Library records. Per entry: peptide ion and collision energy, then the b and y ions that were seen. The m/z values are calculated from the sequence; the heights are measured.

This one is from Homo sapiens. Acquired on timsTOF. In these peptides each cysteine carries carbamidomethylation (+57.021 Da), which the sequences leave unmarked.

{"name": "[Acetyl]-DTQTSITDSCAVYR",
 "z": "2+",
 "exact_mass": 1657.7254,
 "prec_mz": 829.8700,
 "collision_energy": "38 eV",
 "ions": [[338.182, 98, "y2"], [387.151, 100, "b3"], [437.251, 58, "y3"], [488.199, 81, "b4"], [508.288, 31, "y4"], [668.318, 68, "y5"], [688.315, 37, "b6"], [755.350, 24, "y6"], [789.362, 75, "b7"], [870.377, 80, "y7"], [971.425, 19, "y8"], [1084.509, 94, "y9"], [1171.541, 31, "y10"], [1222.489, 85, "b11"], [1272.589, 27, "y11"], [1400.647, 28, "y12"]]}

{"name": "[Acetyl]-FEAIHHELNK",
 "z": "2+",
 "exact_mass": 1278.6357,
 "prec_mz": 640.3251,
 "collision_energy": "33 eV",
 "ions": [[261.156, 76, "y2"], [374.240, 61, "y3"], [503.250, 26, "b4"], [503.282, 59, "y4"], [640.309, 100, "b5"], [640.341, 35, "y5"], [777.368, 34, "b6"], [906.410, 19, "b7"], [1019.495, 30, "b8"], [1133.537, 22, "b9"]]}

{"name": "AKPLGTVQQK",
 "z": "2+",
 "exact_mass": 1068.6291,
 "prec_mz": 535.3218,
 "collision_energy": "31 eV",
 "ions": [[275.171, 48, "y2"], [403.230, 21, "y3"], [410.276, 45, "b4"], [502.298, 32, "y4"], [603.346, 35, "y5"], [660.367, 38, "y6"], [667.414, 31, "b7"], [773.452, 61, "y7"], [870.504, 100, "y8"]]}

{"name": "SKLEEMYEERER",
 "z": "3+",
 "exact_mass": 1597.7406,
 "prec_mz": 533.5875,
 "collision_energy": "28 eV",
 "ions": [[216.134, 37, "b2"], [295.156, 56, "y4^2+"], [329.218, 48, "b3"], [506.729, 56, "y7^2+"], [571.251, 23, "y8^2+"], [589.305, 48, "y4"], [635.772, 49, "y9^2+"], [692.314, 100, "y10^2+"], [712.822, 32, "b11^2+"], [718.348, 21, "y5"], [1010.450, 20, "b8"]]}

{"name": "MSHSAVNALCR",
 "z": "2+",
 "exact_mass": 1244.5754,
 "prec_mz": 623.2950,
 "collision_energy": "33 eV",
 "ions": [[443.171, 100, "b4"], [514.208, 25, "b5"], [633.314, 47, "y5"], [803.419, 48, "y7"], [890.451, 58, "y8"]]}

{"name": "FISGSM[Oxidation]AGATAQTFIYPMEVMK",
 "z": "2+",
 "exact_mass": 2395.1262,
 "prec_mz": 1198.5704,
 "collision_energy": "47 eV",
 "ions": [[506.264, 62, "y4"], [710.318, 92, "b7"], [734.358, 73, "y6"], [767.339, 40, "b8"], [838.376, 100, "b9"], [897.421, 39, "y7"], [939.424, 94, "b10"], [1010.505, 84, "y8"], [1239.567, 75, "b13"]]}

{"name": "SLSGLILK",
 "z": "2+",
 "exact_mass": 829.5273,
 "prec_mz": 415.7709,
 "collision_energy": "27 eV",
 "ions": [[260.197, 28, "y2"], [373.281, 15, "y3"], [458.261, 20, "b5"], [486.365, 13, "y4"], [543.386, 28, "y5"], [630.419, 100, "y6"], [743.503, 16, "y7"]]}

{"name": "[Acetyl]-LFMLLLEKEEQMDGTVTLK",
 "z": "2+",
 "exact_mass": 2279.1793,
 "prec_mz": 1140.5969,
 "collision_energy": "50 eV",
 "ions": [[361.245, 66, "y3"], [434.211, 45, "b3"], [460.313, 100, "y4"], [547.295, 44, "b4"], [618.382, 27, "y6"], [660.379, 37, "b5"], [864.450, 30, "y8"], [902.506, 29, "b7"], [992.508, 30, "y9"], [1250.593, 31, "y11"], [1416.744, 36, "b11"], [1620.815, 17, "y14"], [1662.812, 22, "b13"]]}

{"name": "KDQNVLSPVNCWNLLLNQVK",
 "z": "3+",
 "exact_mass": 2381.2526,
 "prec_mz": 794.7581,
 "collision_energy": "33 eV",
 "ions": [[246.181, 46, "y2"], [374.240, 29, "y3"], [471.293, 83, "y8^2+"], [488.283, 62, "y4"], [564.332, 58, "y9^2+"], [585.299, 48, "b5"], [601.367, 100, "y5"], [628.309, 44, "b11^2+"], [644.348, 33, "y10^2+"], [698.383, 55, "b6"], [714.451, 35, "y6"], [721.348, 63, "b12^2+"], [778.370, 69, "b13^2+"], [785.415, 48, "b7"], [799.430, 31, "y13^2+"], [827.535, 39, "y7"], [834.912, 87, "b14^2+"], [842.946, 24, "y14^2+"], [891.454, 52, "b15^2+"], [941.578, 28, "y8"], [947.996, 74, "b16^2+"], [981.536, 28, "b9"], [1069.047, 98, "b18^2+"], [1095.579, 41, "b10"], [1127.657, 38, "y9"], [1255.610, 30, "b11"], [1287.688, 29, "y10"]]}

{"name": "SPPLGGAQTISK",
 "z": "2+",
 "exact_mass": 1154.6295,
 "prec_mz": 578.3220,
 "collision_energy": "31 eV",
 "ions": [[282.145, 18, "b3"], [347.229, 16, "y3"], [395.229, 33, "b4"], [448.277, 21, "y4"], [452.250, 12, "b5"], [509.272, 33, "b6"], [576.335, 26, "y5"], [580.309, 25, "b7"], [704.394, 16, "y7"], [708.367, 13, "b8"], [761.415, 28, "y8"], [874.499, 25, "y9"], [922.499, 20, "b10"], [971.552, 100, "y10"], [1009.531, 16, "b11"]]}